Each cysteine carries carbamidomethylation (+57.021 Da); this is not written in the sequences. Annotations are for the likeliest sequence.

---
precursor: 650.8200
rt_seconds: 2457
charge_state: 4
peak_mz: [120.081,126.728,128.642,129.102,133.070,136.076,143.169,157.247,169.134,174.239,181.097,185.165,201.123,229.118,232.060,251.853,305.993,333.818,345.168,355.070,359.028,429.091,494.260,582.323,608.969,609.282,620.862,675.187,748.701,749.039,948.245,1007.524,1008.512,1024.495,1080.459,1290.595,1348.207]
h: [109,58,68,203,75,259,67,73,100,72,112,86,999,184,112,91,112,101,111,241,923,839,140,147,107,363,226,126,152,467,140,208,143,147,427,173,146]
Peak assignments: [(494.26, "y4"), (609.28, "y5"), (1080.46, "y9"), (1290.60, "y11"), (1024.50, "y17++"), (748.70, "y19+++"), (229.12, "b2"), (129.10, "y1-H2O"), (201.12, "a2"), (582.32, "PVKQE internal"), (120.08, "F immonium")]
Putative peptide: DLQPVKQEN[Deamidated]EKPLPENMDAFEK [0.40]; DLQPVKQ[Deamidated]ENEKPLPENMDAFEK [0.30]; DLQ[Deamidated]PVKQENEKPLPENMDAFEK [0.15]
Protein: Prolyl endopeptidase-like (PREPL, Q4J6C6) | Protein positions: 74-95 | Organism: Homo sapiens | Measured neutral mass: 2599.251 Da

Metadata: The sample originates from Homo sapiens. Cleaved with trypsin. The fragments were produced by HCD.